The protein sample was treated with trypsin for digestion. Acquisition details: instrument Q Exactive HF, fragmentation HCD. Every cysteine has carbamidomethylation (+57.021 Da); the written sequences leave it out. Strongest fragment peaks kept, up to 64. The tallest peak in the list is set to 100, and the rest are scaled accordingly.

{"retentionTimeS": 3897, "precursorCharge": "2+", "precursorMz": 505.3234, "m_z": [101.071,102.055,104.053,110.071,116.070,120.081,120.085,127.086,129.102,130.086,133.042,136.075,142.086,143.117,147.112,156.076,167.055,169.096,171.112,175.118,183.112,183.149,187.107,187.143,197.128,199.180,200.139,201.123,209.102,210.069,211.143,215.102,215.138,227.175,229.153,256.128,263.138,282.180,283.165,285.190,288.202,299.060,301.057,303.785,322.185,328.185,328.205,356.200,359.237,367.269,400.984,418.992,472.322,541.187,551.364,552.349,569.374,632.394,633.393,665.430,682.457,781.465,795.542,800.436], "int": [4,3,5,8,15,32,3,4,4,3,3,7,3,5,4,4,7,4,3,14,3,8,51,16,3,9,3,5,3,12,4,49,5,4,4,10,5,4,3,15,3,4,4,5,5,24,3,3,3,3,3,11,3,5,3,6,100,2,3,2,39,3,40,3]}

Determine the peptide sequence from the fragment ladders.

Precursor m/z = 505.3234, charge = 2+, neutral mass = 1008.632 Da.

From the C-terminus, the y series, with water plus one proton (19.018) as its origin:
y1 175.118: +156.100 = R
y2 288.202: +113.084 = L/I
y3 359.237: +71.035 = A
y4 472.322: +113.085 = L/I
y5 569.374: +97.052 = P
y6 682.457: +113.083 = L/I
y7 795.542: +113.085 = L/I
Step from the last y ion to MH+: 214.10 = a gap (could be D + V, in either order)

b series from the N-terminal end, starting value H+ (1.007):
b2 215.102: +214.095 = a gap (could be D + V, in either order)
b3 328.185: +113.083 = L/I

Partial sequence: [214.095 Da]LLPLALR. I and L are not distinguished.

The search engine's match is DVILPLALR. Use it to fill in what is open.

DV accounts for the 214.095 gap (calc. 214.095).
Total: 1008.633 Da calculated, 1008.632 Da from the precursor.

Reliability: 99%
Peak assignments: 175.118 y1 | 183.149 int(LP-CO) | 187.107 a2 | 199.180 int(IL-CO) | 211.143 int(LP) | 215.102 b2 | 227.175 int(IL) | 282.180 int(PLA) | 285.190 y5 2+ | 288.202 y2 | 328.185 b3 | 359.237 y3 | 472.322 y4 | 552.349 y5-NH3 | 569.374 y5 | 633.393 b6-H2O | 665.430 y6-NH3 | 682.457 y6 | 795.542 y7